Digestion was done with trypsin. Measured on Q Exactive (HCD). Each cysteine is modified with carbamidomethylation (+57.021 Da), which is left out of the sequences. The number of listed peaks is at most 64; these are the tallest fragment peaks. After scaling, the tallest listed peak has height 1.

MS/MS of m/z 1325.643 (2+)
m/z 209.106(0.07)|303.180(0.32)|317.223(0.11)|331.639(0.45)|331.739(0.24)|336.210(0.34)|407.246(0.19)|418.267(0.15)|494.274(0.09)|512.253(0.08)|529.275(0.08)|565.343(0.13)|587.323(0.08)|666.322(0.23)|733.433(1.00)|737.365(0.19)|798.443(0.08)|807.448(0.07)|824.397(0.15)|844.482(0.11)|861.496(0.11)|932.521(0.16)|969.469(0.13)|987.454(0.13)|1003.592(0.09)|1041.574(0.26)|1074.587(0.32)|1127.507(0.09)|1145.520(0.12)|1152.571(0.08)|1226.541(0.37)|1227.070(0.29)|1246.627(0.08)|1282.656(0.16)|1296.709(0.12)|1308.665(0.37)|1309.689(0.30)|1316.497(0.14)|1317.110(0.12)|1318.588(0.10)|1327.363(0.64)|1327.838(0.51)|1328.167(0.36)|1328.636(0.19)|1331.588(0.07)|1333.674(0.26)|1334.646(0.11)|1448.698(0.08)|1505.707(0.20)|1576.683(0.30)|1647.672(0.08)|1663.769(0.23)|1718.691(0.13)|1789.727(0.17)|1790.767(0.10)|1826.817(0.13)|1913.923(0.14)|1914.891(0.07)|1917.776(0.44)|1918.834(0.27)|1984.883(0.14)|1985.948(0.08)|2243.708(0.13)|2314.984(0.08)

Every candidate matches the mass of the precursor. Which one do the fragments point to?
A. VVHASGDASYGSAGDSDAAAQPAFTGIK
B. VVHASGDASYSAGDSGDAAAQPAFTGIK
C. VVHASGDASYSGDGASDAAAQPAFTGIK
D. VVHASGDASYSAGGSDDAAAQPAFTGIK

B, namely VVHASGDASYSAGDSGDAAAQPAFTGIK.

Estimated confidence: very strong, 99%
Fragment annotation:
* 317.22 = y3
* 336.21 = b3
* 407.25 = b4
* 418.27 = y4
* 494.27 = b5
* 565.34 = y5
* 587.32 = int. PAFTGI
* 666.32 = b7
* 733.43 = y7
* 737.37 = b8
* 824.40 = b9
* 861.50 = y8
* 932.52 = y9
* 987.45 = b10
* 1074.59 = y11
* 1127.51 = b12-H2O
* 1145.52 = b12
* 1226.54 = y26 2+
* 1246.63 = y13
* 1317.11 = precursor-NH3 2+
* 1333.67 = y14
* 1448.70 = y15
* 1505.71 = y16
* 1647.67 = b18
* 1663.77 = y18
* 1718.69 = b19
* 1789.73 = b20
* 1913.92 = y20